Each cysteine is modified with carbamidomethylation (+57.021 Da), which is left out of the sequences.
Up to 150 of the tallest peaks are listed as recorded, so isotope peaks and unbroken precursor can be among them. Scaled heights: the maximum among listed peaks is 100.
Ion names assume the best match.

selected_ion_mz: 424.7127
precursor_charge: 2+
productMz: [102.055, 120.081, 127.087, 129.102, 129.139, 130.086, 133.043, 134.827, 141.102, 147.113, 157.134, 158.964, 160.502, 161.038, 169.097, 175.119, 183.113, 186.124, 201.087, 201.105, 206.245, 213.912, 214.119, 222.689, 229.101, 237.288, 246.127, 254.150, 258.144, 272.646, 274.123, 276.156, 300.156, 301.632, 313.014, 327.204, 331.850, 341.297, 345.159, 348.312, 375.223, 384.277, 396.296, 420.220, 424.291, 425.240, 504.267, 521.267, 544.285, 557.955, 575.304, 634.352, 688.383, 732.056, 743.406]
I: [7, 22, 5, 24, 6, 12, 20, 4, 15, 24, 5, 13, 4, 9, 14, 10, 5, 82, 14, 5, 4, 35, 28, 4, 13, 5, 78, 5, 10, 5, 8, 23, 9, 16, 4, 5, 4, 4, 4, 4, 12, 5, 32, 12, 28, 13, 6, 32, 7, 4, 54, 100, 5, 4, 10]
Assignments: 147.113 (y1 +K), 276.156 (y2 +E), 375.223 (y3 +V), 504.267 (y4 +E), 575.304 (y5 +A), 688.383 (y6 +I), 274.123 (b2 +CI), 345.159 (b3 +A), 129.102 (y1-H2O), 130.086 (y1-NH3), 258.144 (y2-H2O), 133.043 (a1), 246.127 (a2), 300.156 (int AEV), 102.055 (imm. E)
Candidates, best first:
1. CIAEVEK	99%
Chemical formula: C35H61N9O13S; Calculated monoisotopic mass: 847.4110 Da; Precursor error: -0.1 ppm; Intensity explained: 33%; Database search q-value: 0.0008; Protein: Albumin (ALB, P02769); Taxon: Bos taurus

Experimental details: The sample material stems from Xenopus laevis. Sample details: material: calvaria bone (frontoparietal); time: stage NF60 (metamorphic tadpole). enzyme=trypsin. Analysis was carried out on Q Exactive HF-X. Fragment peaks have been charge-reduced to 1+ wherever their charge could be determined.